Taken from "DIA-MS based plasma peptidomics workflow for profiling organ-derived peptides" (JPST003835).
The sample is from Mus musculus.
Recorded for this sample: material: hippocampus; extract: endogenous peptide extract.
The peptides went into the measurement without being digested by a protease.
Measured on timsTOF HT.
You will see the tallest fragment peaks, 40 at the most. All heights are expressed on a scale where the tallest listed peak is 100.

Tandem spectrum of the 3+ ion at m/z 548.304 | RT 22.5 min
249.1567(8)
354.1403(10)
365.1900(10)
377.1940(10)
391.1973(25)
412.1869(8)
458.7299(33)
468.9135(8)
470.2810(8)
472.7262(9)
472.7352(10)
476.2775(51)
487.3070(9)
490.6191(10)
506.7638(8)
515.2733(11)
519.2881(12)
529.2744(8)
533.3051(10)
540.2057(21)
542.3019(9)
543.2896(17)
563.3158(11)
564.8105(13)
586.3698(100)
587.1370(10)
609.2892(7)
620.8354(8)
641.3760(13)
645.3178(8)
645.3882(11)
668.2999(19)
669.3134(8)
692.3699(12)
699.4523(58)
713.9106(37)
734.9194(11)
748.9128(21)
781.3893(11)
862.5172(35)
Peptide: SEHGEKLYLVRALQ (confidence 99%)
Elemental formula: C73H119N21O22
Calculated monoisotopic mass: 1641.8839 Da
Share of listed intensity explained: 67%
Cleavages seen: 11 of 13
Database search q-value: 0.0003
Protein: Cytoplasmic protein NCK2 (Nck2, O55033)
Precursor neutral mass: 1641.890 Da
Peak assignments:
m/z 586.3698: y5
m/z 699.4523: y6
m/z 476.2775: y12(3+)
m/z 713.9106: y12(2+)
m/z 862.5172: y7
m/z 391.1973: b7(2+)
m/z 748.9128: b13(2+)
m/z 540.2057: b5
m/z 668.2999: b6
m/z 692.3699: b12(2+)
m/z 519.2881: y13(3+)
m/z 645.3882: y11(2+)
m/z 781.3893: b7
m/z 354.1403: b3
m/z 472.7262: b8(2+)
m/z 542.3019: precursor-18(3+)
m/z 487.3070: y4
m/z 470.2810: y4-17
m/z 529.2744: b9(2+)